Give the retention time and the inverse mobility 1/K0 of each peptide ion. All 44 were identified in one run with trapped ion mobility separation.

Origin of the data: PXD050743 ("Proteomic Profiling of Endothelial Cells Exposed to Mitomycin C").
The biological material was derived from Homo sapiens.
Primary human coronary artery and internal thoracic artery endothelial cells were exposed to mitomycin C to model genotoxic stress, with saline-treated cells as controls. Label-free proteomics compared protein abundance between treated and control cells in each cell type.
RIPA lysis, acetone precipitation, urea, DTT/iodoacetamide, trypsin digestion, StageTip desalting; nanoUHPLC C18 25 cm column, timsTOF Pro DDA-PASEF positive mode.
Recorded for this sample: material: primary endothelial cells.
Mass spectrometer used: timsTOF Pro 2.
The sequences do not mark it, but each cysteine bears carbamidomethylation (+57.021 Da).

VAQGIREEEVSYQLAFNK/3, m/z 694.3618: 32.5 min, 1/K0 0.966
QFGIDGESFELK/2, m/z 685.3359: 42.2 min, 1/K0 0.997
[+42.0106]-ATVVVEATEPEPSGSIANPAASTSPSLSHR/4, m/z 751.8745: 42.9 min, 1/K0 1.053
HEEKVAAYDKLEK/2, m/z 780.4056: 9.2 min, 1/K0 1.113
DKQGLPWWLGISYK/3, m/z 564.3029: 54.8 min, 1/K0 0.806
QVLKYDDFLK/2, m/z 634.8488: 32.1 min, 1/K0 1.011
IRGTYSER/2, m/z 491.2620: 6.2 min, 1/K0 0.858
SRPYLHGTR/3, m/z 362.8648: 6.4 min, 1/K0 0.742
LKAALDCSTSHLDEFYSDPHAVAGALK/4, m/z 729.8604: 37.5 min, 1/K0 1.020
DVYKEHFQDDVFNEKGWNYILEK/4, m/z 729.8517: 47.5 min, 1/K0 1.003
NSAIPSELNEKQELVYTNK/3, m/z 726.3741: 27.4 min, 1/K0 0.938
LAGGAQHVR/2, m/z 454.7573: 6.0 min, 1/K0 0.851
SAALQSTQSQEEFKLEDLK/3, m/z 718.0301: 31.1 min, 1/K0 0.975
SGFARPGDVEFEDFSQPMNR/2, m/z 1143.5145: 38.3 min, 1/K0 1.230
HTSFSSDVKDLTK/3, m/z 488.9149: 16.1 min, 1/K0 0.811
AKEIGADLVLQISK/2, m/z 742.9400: 38.2 min, 1/K0 1.040
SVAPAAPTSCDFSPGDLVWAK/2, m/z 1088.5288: 50.2 min, 1/K0 1.251
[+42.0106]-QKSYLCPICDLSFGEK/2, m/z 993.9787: 38.2 min, 1/K0 1.170
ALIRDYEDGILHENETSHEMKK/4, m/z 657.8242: 24.2 min, 1/K0 0.922
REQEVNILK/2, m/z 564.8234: 14.4 min, 1/K0 0.907
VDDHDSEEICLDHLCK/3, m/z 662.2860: 22.1 min, 1/K0 0.943
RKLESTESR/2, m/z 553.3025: 0.6 min, 1/K0 0.877
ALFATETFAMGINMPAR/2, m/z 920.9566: 55.7 min, 1/K0 1.212
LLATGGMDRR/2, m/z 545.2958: 11.6 min, 1/K0 0.937
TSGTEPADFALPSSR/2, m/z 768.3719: 28.3 min, 1/K0 1.022
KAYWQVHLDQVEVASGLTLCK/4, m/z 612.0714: 46.9 min, 1/K0 0.928
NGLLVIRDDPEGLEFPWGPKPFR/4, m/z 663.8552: 57.0 min, 1/K0 0.952
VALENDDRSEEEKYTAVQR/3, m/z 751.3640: 14.6 min, 1/K0 0.983
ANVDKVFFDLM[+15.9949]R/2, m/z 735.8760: 38.3 min, 1/K0 1.044
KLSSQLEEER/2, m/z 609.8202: 9.4 min, 1/K0 0.949
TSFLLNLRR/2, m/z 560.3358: 32.6 min, 1/K0 0.925
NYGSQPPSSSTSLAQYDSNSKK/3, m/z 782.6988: 15.3 min, 1/K0 1.003
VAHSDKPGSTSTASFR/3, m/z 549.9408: 7.7 min, 1/K0 0.870
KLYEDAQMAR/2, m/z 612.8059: 11.1 min, 1/K0 0.956
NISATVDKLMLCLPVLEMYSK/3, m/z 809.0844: 61.8 min, 1/K0 0.961
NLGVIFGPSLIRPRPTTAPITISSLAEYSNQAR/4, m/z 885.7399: 56.8 min, 1/K0 1.156
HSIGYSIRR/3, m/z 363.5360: 9.3 min, 1/K0 0.715
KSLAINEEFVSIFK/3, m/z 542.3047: 51.7 min, 1/K0 0.825
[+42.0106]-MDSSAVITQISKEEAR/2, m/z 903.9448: 42.1 min, 1/K0 1.237
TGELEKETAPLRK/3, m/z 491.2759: 11.6 min, 1/K0 0.791
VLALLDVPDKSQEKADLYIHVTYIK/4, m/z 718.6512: 49.7 min, 1/K0 0.978
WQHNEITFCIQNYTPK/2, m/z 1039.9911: 40.6 min, 1/K0 1.184
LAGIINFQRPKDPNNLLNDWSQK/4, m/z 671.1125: 47.9 min, 1/K0 0.961
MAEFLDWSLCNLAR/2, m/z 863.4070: 60.0 min, 1/K0 1.101